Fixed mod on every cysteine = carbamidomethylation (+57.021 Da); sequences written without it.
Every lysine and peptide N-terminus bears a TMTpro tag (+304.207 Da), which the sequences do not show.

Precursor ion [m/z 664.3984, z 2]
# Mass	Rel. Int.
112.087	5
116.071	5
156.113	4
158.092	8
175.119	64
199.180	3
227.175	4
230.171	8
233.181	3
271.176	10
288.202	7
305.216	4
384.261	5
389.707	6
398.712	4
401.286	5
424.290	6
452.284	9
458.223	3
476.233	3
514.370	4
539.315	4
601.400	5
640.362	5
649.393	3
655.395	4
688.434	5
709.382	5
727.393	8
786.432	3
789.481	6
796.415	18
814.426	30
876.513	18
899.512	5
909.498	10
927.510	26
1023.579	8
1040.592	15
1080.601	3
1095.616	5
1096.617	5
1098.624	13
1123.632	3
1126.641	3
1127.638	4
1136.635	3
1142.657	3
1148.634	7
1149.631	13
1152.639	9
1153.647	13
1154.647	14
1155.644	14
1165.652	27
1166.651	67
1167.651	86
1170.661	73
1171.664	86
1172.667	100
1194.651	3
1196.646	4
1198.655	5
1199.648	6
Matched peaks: 112.09 immonium R-NH3; 158.09 y1-NH3; 175.12 y1; 271.18 y2-NH3; 288.20 y2; 305.22 cleaved tag; 384.26 y3-NH3; 401.29 y3; 424.29 a1; 452.28 b1; 514.37 y4; 539.32 b2; 601.40 y5; 640.36 b3; 655.40 precursor-H2O++; 688.43 y6; 709.38 b4-H2O; 727.39 b4; 786.43 a5; 789.48 y7; 796.42 b5-H2O; 814.43 b5; 876.51 y8; 899.51 a6; 909.50 b6-H2O; 927.51 b6; 1040.59 b7
Proposed sequence: FSTSSLLLR (prob. 0.99)
PTMs: only the fixed ones
Calculated mass: 1326.7832 Da
Precursor mass error: -0.7 ppm
Share of listed intensity explained: 32%
Species: Homo sapiens
Order not shown by the fragments: none

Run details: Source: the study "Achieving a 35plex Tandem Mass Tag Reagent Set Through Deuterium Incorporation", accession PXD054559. Organism(s): Homo sapiens. The protease used was trypsin. Dissociation method: HCD.